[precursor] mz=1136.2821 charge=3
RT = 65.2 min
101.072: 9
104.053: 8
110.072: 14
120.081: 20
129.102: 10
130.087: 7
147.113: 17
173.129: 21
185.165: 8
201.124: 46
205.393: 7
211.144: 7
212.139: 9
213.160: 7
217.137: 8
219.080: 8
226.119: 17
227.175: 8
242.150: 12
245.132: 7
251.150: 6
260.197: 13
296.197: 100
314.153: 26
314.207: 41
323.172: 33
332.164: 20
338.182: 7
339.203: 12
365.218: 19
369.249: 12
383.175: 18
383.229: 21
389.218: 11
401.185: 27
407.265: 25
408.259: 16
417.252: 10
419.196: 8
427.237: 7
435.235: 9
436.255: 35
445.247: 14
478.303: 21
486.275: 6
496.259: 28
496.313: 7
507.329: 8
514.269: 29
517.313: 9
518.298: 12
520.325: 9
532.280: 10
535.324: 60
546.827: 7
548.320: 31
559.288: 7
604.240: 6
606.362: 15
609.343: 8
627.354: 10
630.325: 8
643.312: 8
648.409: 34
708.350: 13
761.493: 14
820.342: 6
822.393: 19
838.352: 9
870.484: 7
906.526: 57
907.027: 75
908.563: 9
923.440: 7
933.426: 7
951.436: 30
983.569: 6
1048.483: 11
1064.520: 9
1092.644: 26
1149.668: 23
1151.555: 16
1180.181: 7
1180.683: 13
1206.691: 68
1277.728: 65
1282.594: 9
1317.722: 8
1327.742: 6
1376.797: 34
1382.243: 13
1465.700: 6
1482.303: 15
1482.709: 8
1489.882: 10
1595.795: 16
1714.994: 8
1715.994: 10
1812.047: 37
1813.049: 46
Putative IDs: {"LSIMSIENC[Carbamidomethyl]PLSHLPPQIVAGGPSFIIQFLK": "99%"}
PTMs: carbamidomethylation on C9; Formula: C157H252N38O42S2; Monoisotopic mass: 3405.8193 Da; Mass error: +1.5 ppm; Backbone bonds with an ion: 21 of 30; Protein match: Leucine-rich repeat protein SHOC-2 (SHOC2, Q9UQ13); Species: Homo sapiens; Order taken from the database: L1-S2, I6-C9, P10-H13, P16-Q17, P23-S24
Annotation: imm(Q) (101.072), imm(M) (104.053), imm(H) (110.072), imm(F) (120.081), y1-H2O (129.102), y1-NH3 (130.087), y1 (147.113), a2 (173.129), IV-CO internal (185.165), b2 (201.124), PL internal (211.144), IV internal (213.160), IM-CO internal (217.137), MS internal (219.080), PQ internal (226.119), II internal (227.175), QI internal (242.150), IM internal (245.132), HL internal (251.150), y2 (260.197), b3-H2O (296.197), SIM-H2O internal (314.153), b3 (314.207), PPQ internal (323.172), SIM internal (332.164), LSH internal (338.182), PQI internal (339.203), IQF internal (389.218), y3 (407.265), a4 (417.252), SIMS internal (419.196), b4-H2O (427.237), PLSH internal (435.235), LPPQ internal (436.255), b4 (445.247), b5-H2O (514.269), y4-H2O (517.313), y4-NH3 (518.298), b5 (532.280), y4 (535.324), y9(2+) (546.827), PLSHL internal (548.320), PPQIVA internal (606.362), b6-H2O (627.354), y5 (648.409), y6 (761.493), y17(2+) (906.526), y17(2+) 13C (907.027), y7 (908.563), b9 (1048.483), y9 (1092.644), y10 (1149.668), y22(2+) (1180.181), y22(2+) 13C (1180.683), y11 (1206.691), y12 (1277.728), y13 (1376.797), b13 (1482.709), y14 (1489.882), b14 (1595.795), y16 (1714.994), y16 13C (1715.994), y17 (1812.047), y17 13C (1813.049)

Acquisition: Species of origin: Homo sapiens. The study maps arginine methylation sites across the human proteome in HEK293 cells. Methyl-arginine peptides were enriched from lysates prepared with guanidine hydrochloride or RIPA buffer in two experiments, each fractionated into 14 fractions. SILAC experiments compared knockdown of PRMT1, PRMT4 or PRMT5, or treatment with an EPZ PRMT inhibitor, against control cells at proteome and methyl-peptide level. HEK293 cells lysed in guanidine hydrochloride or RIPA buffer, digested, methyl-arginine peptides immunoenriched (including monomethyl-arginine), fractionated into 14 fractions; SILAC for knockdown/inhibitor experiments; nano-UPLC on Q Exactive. Experimental condition: strain: HEK293; material: cells; method: SILAC labelling; fraction: 13. The proteins had been digested by trypsin. Note that fragmentation was by HCD.